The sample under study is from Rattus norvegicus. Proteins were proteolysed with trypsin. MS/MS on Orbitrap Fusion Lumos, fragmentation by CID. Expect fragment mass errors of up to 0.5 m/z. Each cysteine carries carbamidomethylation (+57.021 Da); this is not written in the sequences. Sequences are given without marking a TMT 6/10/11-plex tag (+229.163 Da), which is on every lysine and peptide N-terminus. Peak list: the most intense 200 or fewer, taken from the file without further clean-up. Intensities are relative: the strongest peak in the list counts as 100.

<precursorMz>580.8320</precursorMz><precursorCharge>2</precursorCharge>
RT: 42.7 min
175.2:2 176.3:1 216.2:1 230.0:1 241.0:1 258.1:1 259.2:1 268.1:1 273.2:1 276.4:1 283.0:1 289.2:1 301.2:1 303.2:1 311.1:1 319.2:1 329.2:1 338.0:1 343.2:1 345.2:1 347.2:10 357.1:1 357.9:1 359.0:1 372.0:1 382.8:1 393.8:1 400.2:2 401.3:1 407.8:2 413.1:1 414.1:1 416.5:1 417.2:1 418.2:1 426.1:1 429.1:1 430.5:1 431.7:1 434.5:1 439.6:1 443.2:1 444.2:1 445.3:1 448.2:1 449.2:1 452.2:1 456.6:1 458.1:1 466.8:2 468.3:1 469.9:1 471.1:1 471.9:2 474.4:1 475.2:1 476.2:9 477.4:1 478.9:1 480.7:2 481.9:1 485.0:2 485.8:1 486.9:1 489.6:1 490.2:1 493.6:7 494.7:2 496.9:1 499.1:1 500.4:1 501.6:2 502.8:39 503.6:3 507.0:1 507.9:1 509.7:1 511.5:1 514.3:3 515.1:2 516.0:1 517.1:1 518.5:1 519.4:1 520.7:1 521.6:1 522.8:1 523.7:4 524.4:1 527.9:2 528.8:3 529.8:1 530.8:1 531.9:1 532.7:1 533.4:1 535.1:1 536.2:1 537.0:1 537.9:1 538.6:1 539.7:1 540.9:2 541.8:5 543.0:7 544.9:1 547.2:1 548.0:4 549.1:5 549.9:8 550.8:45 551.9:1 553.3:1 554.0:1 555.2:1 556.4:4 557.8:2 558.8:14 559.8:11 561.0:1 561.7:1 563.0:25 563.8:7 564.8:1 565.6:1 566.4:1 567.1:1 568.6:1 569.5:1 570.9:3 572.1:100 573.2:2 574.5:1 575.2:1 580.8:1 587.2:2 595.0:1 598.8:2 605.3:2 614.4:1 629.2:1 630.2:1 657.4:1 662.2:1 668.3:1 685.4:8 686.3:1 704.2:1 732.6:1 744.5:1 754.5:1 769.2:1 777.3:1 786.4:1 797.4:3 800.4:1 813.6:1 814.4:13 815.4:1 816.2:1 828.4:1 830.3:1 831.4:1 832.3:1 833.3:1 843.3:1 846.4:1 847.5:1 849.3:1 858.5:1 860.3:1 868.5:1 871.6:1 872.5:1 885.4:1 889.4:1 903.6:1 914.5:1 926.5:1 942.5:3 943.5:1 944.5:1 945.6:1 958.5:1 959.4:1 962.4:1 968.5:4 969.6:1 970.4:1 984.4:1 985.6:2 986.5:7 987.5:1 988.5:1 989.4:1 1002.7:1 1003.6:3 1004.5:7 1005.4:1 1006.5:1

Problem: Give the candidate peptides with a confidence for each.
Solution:
* AVREEATR, probability 0.99

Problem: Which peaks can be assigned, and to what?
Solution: y1 (175.2) | y3 (347.2) | y4 (476.2) | y4 13C (477.4) | b3 (556.4) | precursor-18^2 (572.1) | y5 (605.3) | b4 (685.4) | b4 13C (686.3) | b5-17 (797.4) | b5 (814.4) | b5 13C (815.4) | b7-18 (968.5) | b7-18 13C (969.6) | b7 (986.5) | b7 13C (987.5)

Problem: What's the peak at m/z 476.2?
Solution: You are looking at y4 at m/z 476.2, which corresponds to the last 4 residues (EATR), charge 1+.